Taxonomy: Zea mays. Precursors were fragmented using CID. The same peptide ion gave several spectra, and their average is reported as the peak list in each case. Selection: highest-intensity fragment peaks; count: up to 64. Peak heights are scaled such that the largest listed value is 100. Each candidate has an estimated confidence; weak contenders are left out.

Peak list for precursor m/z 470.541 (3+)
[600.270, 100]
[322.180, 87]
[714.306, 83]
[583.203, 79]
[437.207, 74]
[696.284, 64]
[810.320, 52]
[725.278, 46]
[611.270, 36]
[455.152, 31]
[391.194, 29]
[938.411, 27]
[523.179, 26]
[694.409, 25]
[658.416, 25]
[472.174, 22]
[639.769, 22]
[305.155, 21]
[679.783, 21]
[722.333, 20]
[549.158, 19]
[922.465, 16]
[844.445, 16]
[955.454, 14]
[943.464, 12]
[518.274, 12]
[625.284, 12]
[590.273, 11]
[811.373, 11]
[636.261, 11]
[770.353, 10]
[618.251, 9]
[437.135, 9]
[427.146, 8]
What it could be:
1) DDSHQLNYDFR: 0.99
Formula: C60H84N18O22; Theoretical neutral mass: 1408.6008 Da; Matched intensity: 66%; Residues the ladder does not order: S3-H4
Peak annotations: y4 at 600.27; y2 at 322.18; y5 at 714.31; b5 at 583.20; y3 at 437.21; b6 at 696.28; b7 at 810.32; b4 at 455.15; int LNY at 391.19; y7-NH3 at 938.41; y2-NH3 at 305.16; y7 at 955.45; y9++ at 590.27; b10++ at 618.25; b4-H2O at 437.14; a4 at 427.15